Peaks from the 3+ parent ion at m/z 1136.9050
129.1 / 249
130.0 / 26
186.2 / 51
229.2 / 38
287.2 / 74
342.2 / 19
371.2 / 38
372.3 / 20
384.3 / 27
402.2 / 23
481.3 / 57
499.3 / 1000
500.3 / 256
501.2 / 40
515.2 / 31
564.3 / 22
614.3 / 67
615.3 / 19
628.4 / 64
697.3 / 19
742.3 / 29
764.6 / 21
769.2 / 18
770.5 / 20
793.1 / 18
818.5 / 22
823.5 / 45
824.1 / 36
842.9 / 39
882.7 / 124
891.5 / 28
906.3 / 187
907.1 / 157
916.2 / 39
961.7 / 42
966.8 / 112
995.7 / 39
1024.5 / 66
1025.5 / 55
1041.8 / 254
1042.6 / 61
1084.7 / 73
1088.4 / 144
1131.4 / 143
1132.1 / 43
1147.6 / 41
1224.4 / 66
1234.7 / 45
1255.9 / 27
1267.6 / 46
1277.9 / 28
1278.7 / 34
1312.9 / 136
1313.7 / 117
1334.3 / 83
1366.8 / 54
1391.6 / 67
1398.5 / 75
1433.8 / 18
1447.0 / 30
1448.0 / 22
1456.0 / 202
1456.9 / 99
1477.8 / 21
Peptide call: TGKPMINLYTDKDTGKPKGEATVSFDDPPSAK 99%
Modified residues: none
Formula: C149H238N38O51S
Intensity explained: 54%
Bond coverage: 12 of 31
Source protein: TAF15 RNA polymerase II, TATA box binding protein (TBP)-associated factor (Taf15, Q8BQ46)
Protein positions: 264-295
Species: Mus musculus
Order not shown by the fragments: T1-K3, P4-M5, Y9-D13, P17-D26, P29-K32
Peaks accounted for: 129.1 -> y1-H2O | 402.2 -> y4 | 481.3 -> y5-H2O | 499.3 -> y5 | 500.3 -> y5 isotope | 515.2 -> b5 | 614.3 -> y6 | 615.3 -> y6 isotope | 628.4 -> b6 | 742.3 -> b7 | 818.5 -> b15 2+ | 823.5 -> y16 2+ | 882.7 -> b16 2+ | 916.2 -> y18 2+ | 966.8 -> y19 2+ | 1041.8 -> y29 3+ | 1277.9 -> y24 2+ | 1334.3 -> y25 2+ | 1398.5 -> b26 2+ | 1456.0 -> b27 2+ | 1477.8 -> b13

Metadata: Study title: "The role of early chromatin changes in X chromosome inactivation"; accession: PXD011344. Species of origin: Mus musculus. Sample conditions: strain: TX1072 female embryonic stem cell line or derived clone; material: embryonic stem cell nuclear extract; extract: anti-FLAG immunoprecipitation, on-bead digest. Protease: trypsin. MS/MS on Orbitrap Fusion, fragmentation by HCD. Fragment tolerance: 0.5 m/z.